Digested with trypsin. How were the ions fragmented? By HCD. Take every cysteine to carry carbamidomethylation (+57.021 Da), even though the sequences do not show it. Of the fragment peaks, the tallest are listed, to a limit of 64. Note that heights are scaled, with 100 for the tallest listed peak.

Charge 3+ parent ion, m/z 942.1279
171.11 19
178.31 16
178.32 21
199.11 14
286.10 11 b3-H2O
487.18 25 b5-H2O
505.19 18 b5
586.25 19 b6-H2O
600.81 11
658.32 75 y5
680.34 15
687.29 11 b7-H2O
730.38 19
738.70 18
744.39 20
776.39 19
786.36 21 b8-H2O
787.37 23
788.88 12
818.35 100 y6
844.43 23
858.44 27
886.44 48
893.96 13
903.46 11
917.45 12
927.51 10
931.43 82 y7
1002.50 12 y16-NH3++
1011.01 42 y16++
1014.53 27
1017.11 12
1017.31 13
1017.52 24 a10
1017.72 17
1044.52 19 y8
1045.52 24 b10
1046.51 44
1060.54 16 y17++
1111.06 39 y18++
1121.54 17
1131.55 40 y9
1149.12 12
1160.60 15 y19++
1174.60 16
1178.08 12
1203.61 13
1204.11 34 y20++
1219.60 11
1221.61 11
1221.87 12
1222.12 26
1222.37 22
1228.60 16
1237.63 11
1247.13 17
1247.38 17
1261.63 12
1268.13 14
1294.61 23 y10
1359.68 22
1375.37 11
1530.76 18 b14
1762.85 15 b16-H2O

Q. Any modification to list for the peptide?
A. Yes. Modification(s): acetylation on the N-terminus.

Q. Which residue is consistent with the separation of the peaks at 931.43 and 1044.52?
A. The match is leucine or isoleucine (L/I): gap 113.09, residue mass 113.08.

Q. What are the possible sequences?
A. [+42.0106]-SSSNSVTVQILDKEYSIICPQEER, secure, 99%

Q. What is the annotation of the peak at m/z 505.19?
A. The peak at m/z 505.19 is b5: the first 5 residues (SSSNS), charge 1+.

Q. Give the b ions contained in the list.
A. b5, b10 and b14.

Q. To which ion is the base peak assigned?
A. Assignment for m/z 818.35: y6, i.e. the last 6 residues (CPQEER), charge 1+.